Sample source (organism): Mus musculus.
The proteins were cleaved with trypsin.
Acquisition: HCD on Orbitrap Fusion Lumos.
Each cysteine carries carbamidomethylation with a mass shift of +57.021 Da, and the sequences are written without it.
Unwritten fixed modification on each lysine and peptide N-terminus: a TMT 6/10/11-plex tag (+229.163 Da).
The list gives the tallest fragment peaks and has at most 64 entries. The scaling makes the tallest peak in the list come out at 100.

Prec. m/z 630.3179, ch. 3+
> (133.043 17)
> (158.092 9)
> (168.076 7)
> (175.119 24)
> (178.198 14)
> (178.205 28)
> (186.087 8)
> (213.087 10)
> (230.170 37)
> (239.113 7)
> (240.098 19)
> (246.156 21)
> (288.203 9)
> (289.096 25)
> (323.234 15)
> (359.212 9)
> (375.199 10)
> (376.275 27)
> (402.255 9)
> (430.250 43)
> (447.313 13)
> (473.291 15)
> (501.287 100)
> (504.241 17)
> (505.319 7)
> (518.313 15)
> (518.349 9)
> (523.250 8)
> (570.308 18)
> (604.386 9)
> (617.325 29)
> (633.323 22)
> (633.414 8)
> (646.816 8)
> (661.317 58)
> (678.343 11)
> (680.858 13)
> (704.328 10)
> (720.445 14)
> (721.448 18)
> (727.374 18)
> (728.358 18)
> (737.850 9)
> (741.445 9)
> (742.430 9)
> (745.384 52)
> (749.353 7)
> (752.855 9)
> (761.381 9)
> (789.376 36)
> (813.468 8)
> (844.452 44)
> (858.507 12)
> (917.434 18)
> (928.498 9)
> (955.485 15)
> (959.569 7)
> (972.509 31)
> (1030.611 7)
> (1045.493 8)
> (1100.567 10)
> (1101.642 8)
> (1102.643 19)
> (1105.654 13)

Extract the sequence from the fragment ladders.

The precursor at m/z 630.3179, charge 3+, has a neutral mass of 1887.932 Da.

y series, read from the C-terminus, starting from water plus a proton (19.018):
y1 175.119: +156.101 = R
y2 246.156: +71.037 = A
y3 375.199: +129.043 = E
y4 504.241: +129.042 = E
y5 617.325: +113.084 = L/I
y6 745.384: +128.059 = Q
y7 844.452: +99.068 = V
y8 972.509: +128.057 = Q
y9 1100.567: +128.058 = Q
The last y ion falls 788.37 short of MH+, which corresponds to unidentified residues

b series read N-terminus first; origin at a proton (1.007):
b1 359.212: +358.205 = E with the terminal +229.16
b2 430.250: +71.038 = A
b3 501.287: +71.037 = A
b4 661.317: +160.030 = C(+57.02)
b5 789.376: +128.059 = Q
b6 917.434: +128.058 = Q
b7 1045.493: +128.059 = Q

The assignment is EAACQQQVQIEEAR, and calculation gives its mass as 1887.931 Da. Note that the steps do not separate L from I.

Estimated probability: 99%
Peak labels: 501.29 b3; 661.32 b4; 745.38 y6; 844.45 y7; 430.25 b2; 230.17 cleaved tag; 789.38 b5; 972.51 y8; 617.33 y5; 289.10 internal CQ; 175.12 y1; 633.32 a4; 246.16 y2; 917.43 b6; 728.36 y6-NH3; 727.37 y6-H2O; 504.24 y4; 133.04 Imm-C(cam); 955.49 y8-NH3; 473.29 a3; 375.20 y3; 1100.57 y9; 359.21 b1; 761.38 a5; 402.26 a2; 158.09 y1-NH3; 1045.49 b7